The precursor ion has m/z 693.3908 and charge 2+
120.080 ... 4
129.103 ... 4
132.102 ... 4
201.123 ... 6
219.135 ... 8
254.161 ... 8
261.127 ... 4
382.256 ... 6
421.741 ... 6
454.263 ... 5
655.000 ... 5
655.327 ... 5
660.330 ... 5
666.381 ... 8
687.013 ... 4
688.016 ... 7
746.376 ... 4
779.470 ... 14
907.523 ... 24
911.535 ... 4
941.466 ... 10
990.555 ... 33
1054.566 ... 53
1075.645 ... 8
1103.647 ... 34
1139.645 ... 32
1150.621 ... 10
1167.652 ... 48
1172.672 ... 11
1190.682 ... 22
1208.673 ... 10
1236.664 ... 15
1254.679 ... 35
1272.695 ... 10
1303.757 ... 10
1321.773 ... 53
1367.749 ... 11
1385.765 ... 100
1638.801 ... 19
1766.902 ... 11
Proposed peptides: {"RPKHFLQM[Oxidation]LSL": "very high"}
Calculated monoisotopic mass: 1384.7649 Da
Precursor error: +1.5 ppm
Share of listed intensity explained: 65%
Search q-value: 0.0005
Species: Homo sapiens
Precursor neutral mass: 1384.767 Da
What each peak is: prec (1385.765), b8 (1054.566), b9 (1167.652), b10 (1254.679), b9-CH4SO (1103.647), a9 (1139.645), b7 (907.523), b10-CH4SO (1190.682), b10-H2O (1236.664), b6 (779.470), b9-NH3 (1150.621), y2 (219.135), b2 (254.161), b5 (666.381), y2-H2O (201.123), b3 (382.256), b7^2+ (454.263), imm. F (120.080), y1 (132.102)

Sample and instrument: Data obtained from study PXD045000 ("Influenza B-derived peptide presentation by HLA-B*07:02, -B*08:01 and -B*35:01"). The material is from Homo sapiens. Recorded for this sample: strain: C1R.B*07:02; material: B-lymphoblastoid cells; genotype: transfected with HLA-B*07:02; treatment: uninfected; extract: HLA class I peptides immunopurified with W6/32 antibody; fraction: pool 5. The peptides were analyzed without enzymatic digestion. Instrument of acquisition: Q Exactive.